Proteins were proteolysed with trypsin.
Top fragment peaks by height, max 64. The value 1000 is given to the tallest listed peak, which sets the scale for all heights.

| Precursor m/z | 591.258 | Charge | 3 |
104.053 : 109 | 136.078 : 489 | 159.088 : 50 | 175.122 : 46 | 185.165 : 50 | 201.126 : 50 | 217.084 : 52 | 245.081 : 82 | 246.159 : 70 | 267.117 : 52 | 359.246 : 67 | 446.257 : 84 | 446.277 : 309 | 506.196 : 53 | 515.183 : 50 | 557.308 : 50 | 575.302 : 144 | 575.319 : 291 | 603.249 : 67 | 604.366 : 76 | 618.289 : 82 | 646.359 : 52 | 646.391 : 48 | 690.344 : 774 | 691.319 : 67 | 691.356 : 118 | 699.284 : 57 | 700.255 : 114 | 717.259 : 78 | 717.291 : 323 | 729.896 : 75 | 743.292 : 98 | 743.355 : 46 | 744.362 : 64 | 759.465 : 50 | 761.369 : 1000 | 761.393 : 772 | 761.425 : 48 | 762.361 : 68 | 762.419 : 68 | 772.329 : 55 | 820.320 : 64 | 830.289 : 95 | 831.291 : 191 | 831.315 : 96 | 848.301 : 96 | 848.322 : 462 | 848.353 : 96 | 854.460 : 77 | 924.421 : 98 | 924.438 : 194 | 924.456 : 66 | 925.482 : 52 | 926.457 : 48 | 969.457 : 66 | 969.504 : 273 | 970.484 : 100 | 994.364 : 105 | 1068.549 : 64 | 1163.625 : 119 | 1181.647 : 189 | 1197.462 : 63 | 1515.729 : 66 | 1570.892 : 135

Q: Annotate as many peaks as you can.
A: [(175.12, "y1"), (246.16, "y2"), (359.25, "y3"), (446.28, "y4"), (575.32, "y5"), (690.34, "y6"), (761.37, "y7"), (924.44, "y8"), (603.25, "b5"), (717.29, "b6"), (848.32, "b7"), (1197.46, "b10"), (557.31, "y5-H2O"), (743.36, "y7-H2O"), (744.36, "y7-NH3"), (699.28, "b6-H2O"), (700.26, "b6-NH3"), (831.29, "b7-NH3"), (994.36, "b8-NH3"), (201.13, "internal SI"), (217.08, "internal TD"), (245.08, "internal DE"), (104.05, "immonium M"), (136.08, "immonium Y")]

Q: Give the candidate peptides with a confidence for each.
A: WTDEANMYADESIAR, secure, 99%